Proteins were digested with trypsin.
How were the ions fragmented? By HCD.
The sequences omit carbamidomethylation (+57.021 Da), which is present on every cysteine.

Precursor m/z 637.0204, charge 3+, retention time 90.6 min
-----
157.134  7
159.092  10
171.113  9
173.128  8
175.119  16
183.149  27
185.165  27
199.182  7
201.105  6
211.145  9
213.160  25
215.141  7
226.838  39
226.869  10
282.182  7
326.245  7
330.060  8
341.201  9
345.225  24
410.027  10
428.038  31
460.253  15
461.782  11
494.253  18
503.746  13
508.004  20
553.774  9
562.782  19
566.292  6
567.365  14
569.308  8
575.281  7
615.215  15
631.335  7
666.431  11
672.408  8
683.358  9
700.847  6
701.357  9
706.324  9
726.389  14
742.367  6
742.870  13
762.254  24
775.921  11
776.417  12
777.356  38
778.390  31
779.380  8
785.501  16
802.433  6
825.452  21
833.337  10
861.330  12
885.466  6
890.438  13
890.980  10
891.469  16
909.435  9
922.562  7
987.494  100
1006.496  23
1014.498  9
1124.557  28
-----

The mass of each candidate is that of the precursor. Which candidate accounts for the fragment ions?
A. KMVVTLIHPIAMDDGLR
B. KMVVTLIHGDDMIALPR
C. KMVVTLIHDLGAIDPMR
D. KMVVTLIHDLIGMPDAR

The answer is KMVVTLIHPIAMDDGLR, option A.

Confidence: 99%
Annotation: 987.494 y9, 777.356 y7, 1124.557 y10, 183.149 int(PI-CO), 345.225 y3, 825.452 y15²⁺, 562.782 y10²⁺, 494.253 y9²⁺, 175.119 y1, 785.501 b7, 460.253 y4, 726.389 y13²⁺, 890.438 y8, 776.417 y14²⁺ iso1, 461.782 b8²⁺, 775.921 y14²⁺, 890.980 y16²⁺, 706.324 y6, 553.774 y10-H2O²⁺, 341.201 b3-H2O, 211.145 int(PI), 171.113 int(GL), 672.408 b6, 215.141 int(TL), 922.562 b8, 575.281 y5, 282.182 int(PIA)